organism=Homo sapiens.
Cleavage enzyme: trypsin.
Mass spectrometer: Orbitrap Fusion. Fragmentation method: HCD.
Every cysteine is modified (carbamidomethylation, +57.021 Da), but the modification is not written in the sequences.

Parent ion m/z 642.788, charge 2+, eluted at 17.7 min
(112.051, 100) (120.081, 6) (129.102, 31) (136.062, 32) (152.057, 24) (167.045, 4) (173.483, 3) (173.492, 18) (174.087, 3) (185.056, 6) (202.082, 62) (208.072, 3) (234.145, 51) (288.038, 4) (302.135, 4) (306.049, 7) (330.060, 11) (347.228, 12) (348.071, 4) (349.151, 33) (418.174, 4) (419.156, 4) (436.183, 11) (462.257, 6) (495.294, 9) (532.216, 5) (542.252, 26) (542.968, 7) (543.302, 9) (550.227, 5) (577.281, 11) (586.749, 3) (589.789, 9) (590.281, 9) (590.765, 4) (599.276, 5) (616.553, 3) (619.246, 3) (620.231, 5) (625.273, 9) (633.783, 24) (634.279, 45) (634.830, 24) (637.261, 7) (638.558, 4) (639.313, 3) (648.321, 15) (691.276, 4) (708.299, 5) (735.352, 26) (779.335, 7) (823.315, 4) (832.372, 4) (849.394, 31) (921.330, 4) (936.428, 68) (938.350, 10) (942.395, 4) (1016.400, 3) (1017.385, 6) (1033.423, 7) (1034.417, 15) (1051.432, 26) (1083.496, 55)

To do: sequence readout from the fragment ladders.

The uncharged mass of the precursor at m/z 642.788 (2+) is 1283.561 Da.

Reading the y ions from the C-terminus, with water plus a proton (19.018) as the start:
y2 234.145: +215.127 = a gap consistent with K + S
y3 347.228: +113.083 = L/I
y4 462.257: +115.029 = D
y5 577.281: +115.024 = D
y6 648.321: +71.040 = A
y7 735.352: +87.031 = S
y8 849.394: +114.042 = N
y9 936.428: +87.034 = S
y10 1083.496: +147.068 = F
Whole peptide (MH+) minus the last y ion: 201.07 = a gap consistent with N + S

Starting from a proton (1.007), the b series reads from the N-terminus:
b2 202.082: +201.075 = a gap consistent with N + S
b3 349.151: +147.069 = F
b4 436.183: +87.032 = S
b5 550.227: +114.044 = N
b6 637.261: +87.034 = S
b7 708.299: +71.038 = A
b8 823.315: +115.016 = D
b9 938.350: +115.035 = D
b10 1051.432: +113.082 = L/I
Subtracting water and the last b ion from MH+: 215.13 = a gap consistent with K + S

So far the sequence reads {201.075}FSNSADDL{215.127}, with masses in place of the unread parts. Leu and Ile weigh the same, so both are written L.

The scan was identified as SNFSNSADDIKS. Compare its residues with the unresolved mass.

Gap 201.075 -> SN (201.075)
Gap 215.127 -> KS (215.127)
Calculated mass 1283.563 Da; observed 1283.561 Da.

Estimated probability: 0.99
Fragment annotation: y2 234.145, y3 347.228, y4 462.257, y5 577.281, y6 648.321, y7 735.352, y8 849.394, y9 936.428, y10 1083.496, y10++ 542.252, y11++ 599.276, b2 202.082, b3 349.151, b4 436.183, b5 550.227, b6 637.261, b7 708.299, b8 823.315, b9 938.350, b10 1051.432, y8-NH3 832.372, y11-NH3++ 590.765, b2-NH3 185.056, b4-H2O 418.174, b4-NH3 419.156, b5-H2O 532.216, b6-H2O 619.246, b6-NH3 620.231, b9-NH3 921.330, b10-H2O 1033.423, b10-NH3 1034.417, a2 174.087, prec-H2O++ 633.783, prec-NH3++ 634.279, immonium F 120.081